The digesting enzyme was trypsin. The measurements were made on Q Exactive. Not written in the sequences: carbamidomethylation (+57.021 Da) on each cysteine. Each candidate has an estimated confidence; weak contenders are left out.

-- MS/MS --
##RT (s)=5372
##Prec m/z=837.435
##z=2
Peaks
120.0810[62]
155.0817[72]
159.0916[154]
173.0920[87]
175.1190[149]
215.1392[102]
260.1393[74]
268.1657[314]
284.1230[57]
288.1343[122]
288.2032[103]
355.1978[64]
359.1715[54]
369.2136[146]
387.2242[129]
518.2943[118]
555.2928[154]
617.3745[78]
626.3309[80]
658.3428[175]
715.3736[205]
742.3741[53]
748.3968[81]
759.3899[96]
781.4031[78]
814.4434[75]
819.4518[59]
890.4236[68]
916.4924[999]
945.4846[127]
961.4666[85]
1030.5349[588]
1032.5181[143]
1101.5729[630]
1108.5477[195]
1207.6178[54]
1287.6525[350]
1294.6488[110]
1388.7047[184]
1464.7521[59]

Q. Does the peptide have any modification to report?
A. No modification to report.

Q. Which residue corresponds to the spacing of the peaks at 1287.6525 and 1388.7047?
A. A gap of 101.0522 fits threonine (T), residue mass 101.0477.

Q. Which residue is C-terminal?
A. Arginine (R).

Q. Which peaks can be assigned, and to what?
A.
175.1190 → y1 +R
518.2943 → y4 +TLE
748.3968 → y6 +MV
916.4924 → y8 +PA
1030.5349 → y9 +N
1101.5729 → y10 +A
1287.6525 → y11 +W
1388.7047 → y12 +T
173.0920 → b2 +AT
387.2242 → b4 +LT
155.0817 → b2-H2O
268.1657 → b3-H2O
369.2136 → b4-H2O
555.2928 → b5-H2O
626.3309 → b6-H2O
215.1392 → internal TL
260.1393 → internal TW-CO
288.1343 → internal TW
359.1715 → internal TWA
159.0916 → imm W

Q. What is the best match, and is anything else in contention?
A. ATLTWANPAMVTLER [99%]

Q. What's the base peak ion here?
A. m/z 916.4924 = y8; the last 8 residues (PAMVTLER), charge 1+.

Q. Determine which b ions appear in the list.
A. b2 and b4.

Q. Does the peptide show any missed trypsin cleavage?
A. No missed sites.